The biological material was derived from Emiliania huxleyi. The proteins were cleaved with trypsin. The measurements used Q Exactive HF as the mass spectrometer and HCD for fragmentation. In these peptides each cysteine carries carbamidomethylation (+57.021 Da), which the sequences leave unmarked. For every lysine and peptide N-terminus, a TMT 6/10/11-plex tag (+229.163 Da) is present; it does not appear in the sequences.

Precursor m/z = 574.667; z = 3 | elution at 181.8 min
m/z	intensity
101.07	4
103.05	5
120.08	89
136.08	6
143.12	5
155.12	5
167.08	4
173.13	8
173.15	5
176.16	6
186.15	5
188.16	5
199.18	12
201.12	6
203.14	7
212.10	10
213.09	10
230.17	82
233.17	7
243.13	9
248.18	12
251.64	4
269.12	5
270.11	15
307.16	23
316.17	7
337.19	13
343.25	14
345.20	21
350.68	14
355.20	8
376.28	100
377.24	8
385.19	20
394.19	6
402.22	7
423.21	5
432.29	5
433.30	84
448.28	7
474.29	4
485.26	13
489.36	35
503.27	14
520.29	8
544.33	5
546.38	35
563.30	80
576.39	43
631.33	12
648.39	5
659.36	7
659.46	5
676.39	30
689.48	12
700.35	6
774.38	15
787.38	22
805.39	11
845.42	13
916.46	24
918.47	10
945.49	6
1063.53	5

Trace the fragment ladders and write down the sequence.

The precursor's neutral mass is 1720.979 Da, given m/z 574.667 and charge 3+.

We read the y series from the C-terminus, starting from water plus a proton (19.018):
y1 376.28: +357.26 = K(+229.16)
y2 433.30: +57.02 = G
y3 546.38: +113.08 = L/I
y4 659.46: +113.08 = L/I
Gap from the last y ion to MH+: 1062.53 = a gap of unknown composition

Take a proton (1.007) as the start and read the b series from the N-terminus:
b1 343.25: +342.24 = L/I with the terminal +229.16
b3 544.33: +201.08 = a gap, perhaps N + S
b4 659.36: +115.03 = D
b5 774.38: +115.02 = D
b6 845.42: +71.04 = A
b7 916.46: +71.04 = A
b8 1063.53: +147.07 = F

That gives L{201.08}DDAAFLLGK; these steps do not settle the rest. Mass does not tell L from I, so L stands for either.

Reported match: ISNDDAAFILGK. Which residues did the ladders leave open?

SN accounts for the 201.08 gap (calc. 201.075).
Its calculated mass is 1720.977 Da, and the precursor gives 1720.979.

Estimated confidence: almost certain, 99%
Marked peaks:
  120.08 F immonium
  230.17 cleaved tag
  343.25 b1
  376.28 y1
  433.30 y2
  544.33 b3
  546.38 y3
  659.36 b4
  659.46 y4
  774.38 b5
  845.42 b6
  916.46 b7
  1063.53 b8